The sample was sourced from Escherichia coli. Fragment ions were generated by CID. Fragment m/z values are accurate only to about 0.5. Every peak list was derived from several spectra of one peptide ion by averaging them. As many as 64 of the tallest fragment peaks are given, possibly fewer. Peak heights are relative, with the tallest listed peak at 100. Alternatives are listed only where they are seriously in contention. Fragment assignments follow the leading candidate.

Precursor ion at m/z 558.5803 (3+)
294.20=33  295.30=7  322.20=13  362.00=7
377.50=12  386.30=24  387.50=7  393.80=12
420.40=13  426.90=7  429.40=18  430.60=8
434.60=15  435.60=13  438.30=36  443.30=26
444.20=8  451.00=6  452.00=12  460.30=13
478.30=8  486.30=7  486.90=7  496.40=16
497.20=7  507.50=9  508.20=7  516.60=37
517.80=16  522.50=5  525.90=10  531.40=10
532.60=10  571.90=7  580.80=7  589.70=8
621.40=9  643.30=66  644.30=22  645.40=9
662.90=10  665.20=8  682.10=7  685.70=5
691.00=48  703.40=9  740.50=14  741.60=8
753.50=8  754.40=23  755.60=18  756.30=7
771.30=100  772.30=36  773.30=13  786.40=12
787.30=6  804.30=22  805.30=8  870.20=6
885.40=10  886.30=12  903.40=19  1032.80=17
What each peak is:
294.20: y2 +FK
643.30: y5 +M(+15.99)SD
771.30: y6 +Q
386.30: y6²⁺
486.30: y8²⁺ +TV
662.90: y11²⁺ +HDT
703.40: b5
804.30: b6 +T
903.40: b7 +V
516.60: b8²⁺ +Q
589.70: b9²⁺ +M(+15.99)
691.00: b11²⁺ +SD
426.90: y7-H2O²⁺
393.80: b6-H2O²⁺
885.40: b7-H2O
443.30: b7-H2O²⁺
580.80: b9-H2O²⁺
322.20: a2 or y5²⁺
644.30: y5 iso1
772.30: y6 iso1
805.30: b6 iso1
Putative IDs:
1) YWHDTTVQM(+15.99)SDFK - 0.99
Organism: Escherichia coli; Residues the ladder does not order: Y1-W2, H3-T5, S10-D11, F12-K13